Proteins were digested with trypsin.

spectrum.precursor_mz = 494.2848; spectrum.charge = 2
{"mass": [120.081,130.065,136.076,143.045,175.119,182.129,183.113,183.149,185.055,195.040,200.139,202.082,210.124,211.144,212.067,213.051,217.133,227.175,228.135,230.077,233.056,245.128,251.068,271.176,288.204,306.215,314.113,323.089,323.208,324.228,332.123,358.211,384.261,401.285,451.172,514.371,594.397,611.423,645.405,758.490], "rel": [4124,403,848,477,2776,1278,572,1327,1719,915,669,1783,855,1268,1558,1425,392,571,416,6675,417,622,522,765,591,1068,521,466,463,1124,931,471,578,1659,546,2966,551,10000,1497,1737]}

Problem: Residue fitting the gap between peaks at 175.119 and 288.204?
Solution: The residue matching the gap of 113.085 is leucine or isoleucine (L/I), residue mass 113.084.

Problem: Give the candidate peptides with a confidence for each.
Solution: DNFPLLLR
Probability: 0.99

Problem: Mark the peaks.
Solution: y5 at 611.423, b2 at 230.077, immonium F at 120.081, y4 at 514.371, y1 at 175.119, a2 at 202.082, y6 at 758.490, y3 at 401.285, b2-H2O at 212.067, b2-NH3 at 213.051, int PL-CO at 183.149, int PL at 211.144, int PLL at 324.228, y5(2+) at 306.215, y2-NH3 at 271.176, int FP at 245.128, y2 at 288.204, y3-NH3 at 384.261, int LL at 227.175, y5-NH3 at 594.397, int FPL at 358.211, int FP-CO at 217.133